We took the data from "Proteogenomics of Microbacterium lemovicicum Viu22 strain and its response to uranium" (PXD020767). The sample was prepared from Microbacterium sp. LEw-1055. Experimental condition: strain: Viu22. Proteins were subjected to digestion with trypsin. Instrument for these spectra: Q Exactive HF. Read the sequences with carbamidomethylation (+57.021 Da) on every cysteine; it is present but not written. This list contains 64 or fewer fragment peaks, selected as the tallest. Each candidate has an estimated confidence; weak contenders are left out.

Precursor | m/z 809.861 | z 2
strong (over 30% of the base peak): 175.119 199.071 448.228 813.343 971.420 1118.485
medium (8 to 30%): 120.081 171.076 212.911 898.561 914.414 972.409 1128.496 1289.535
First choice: ESLGNFGTSYDWSR
P(correct): 99%
Modified residues: none | Calculated monoisotopic mass: 1617.7059 Da | Share of listed intensity explained: 80% | Cleavages seen: 7 of 13
Fragment ions: 175.119 y1+, 448.228 y3+, 813.343 y6+, 914.414 y7+, 971.420 y8+, 1118.485 y9+, 1289.535 y11+, 199.071 b2-H2O+, 120.081 immonium F